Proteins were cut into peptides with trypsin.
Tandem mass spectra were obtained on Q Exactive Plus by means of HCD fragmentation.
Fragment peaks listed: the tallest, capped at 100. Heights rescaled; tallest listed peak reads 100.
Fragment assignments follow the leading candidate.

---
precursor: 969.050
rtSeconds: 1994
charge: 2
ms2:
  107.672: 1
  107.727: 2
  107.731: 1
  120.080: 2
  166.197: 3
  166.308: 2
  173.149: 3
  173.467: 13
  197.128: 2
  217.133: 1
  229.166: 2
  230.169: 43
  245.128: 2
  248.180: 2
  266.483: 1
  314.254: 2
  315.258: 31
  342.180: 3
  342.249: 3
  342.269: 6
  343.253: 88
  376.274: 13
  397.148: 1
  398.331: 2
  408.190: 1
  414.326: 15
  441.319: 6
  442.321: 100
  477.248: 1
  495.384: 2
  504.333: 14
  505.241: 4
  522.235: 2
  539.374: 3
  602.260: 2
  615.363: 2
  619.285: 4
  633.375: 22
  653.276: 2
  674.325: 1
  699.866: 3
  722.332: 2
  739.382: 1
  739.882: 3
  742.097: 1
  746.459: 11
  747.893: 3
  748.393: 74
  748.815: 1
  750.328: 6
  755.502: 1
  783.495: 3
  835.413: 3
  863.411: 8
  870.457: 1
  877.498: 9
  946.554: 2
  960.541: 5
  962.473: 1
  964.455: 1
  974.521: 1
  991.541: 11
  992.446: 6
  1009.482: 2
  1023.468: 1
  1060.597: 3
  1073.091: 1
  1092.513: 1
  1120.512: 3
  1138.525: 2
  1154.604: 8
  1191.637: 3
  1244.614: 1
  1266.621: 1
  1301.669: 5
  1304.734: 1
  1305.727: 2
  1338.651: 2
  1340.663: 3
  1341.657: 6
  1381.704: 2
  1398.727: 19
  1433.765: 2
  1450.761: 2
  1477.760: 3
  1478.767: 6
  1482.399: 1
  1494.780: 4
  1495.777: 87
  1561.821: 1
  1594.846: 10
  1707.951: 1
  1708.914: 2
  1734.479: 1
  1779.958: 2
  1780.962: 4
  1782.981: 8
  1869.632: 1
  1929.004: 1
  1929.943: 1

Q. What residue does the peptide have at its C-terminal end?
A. K = lysine.

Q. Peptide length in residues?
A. The peptide has 12 residues.

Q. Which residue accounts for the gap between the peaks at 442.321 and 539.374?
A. Observed difference: 97.053. Matching residue: proline (P). Residue mass: 97.053.

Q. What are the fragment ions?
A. 120.080 [imm F], 197.128 [int(VP)], 217.133 [int(PF-CO)], 230.169 [cleaved tag], 245.128 [int(PF)], 315.258 [a1], 342.180 [int(PPF)], 343.253 [b1], 376.274 [y1], 408.190 [int(PFY)], 414.326 [a2], 442.321 [b2], 504.333 [y2], 505.241 [int(PPFY)], 522.235 [int(PFYN)], 539.374 [b3], 615.363 [y3-H2O], 619.285 [int(PPFYN)], 633.375 [y3], 653.276 [int(PFYNM)], 699.866 [y9^2], 739.382 [y10-H2O^2], 739.882 [y10-NH3^2], 746.459 [y4], 748.393 [y10^2], 750.328 [int(PPFYNM)], 755.502 [a5], 783.495 [b5], 877.498 [y5], 946.554 [b6], 960.541 [precursor-NH3^2], 974.521 [y6-NH3], 991.541 [y6], 1060.597 [b7], 1154.604 [y7], 1191.637 [b8], 1301.669 [y8], 1304.734 [b9], 1305.727 [b9 iso1], 1381.704 [y9-NH3], 1398.727 [y9], 1433.765 [b10], 1477.760 [y10-H2O], 1495.777 [y10], 1561.821 [b11], 1594.846 [y11]

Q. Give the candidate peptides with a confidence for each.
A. (tmt)-IVPPFYNMIEQK(tmt) (0.99)

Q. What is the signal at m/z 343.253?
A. m/z 343.253 is labelled b1, which refers to the first residue (I), charge 1+.